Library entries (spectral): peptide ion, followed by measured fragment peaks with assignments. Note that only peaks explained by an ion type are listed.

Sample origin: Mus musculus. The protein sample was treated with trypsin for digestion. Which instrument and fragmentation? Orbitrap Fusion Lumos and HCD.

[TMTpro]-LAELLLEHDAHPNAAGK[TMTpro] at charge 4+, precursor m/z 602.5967
```
110.071	21.2 Imm-H
184.108	5.7 int(PN-CO)
212.103	22.8 int(PN)
253.094	10.0 int(HD)
283.141	17.8 int(PNA)
305.215	6.5 tag ion
324.131	10.7 int(HDA)
354.178	5.6 int(PNAA)
390.304	6.1 a1
418.299	20.7 b1
431.260	25.0 y6++
451.321	16.4 y1
453.174	6.0 int(EHDA)
461.190	9.9 int(HDAH)
489.337	20.2 b2
508.343	76.9 y2
535.307	5.3 y8++
579.380	49.0 y3
586.656	20.2 b13+++
590.385	6.2 a3
592.822	8.2 y9++
610.336	5.8 b14+++
618.380	98.1 b3
650.417	36.8 y4
661.351	25.6 y10++
669.885	49.8 b9++
703.470	5.4 a4
705.403	45.6 b10++
716.868	8.0 y11-H2O++
725.873	24.0 y11++
731.464	100.0 b4
764.463	14.6 y5
773.934	29.2 b11++
782.416	29.3 y12++
838.958	10.8 y13++
844.550	49.8 b5
861.513	54.6 y6
957.633	13.4 b6
1086.676	16.1 b7
```
Match probability: 99%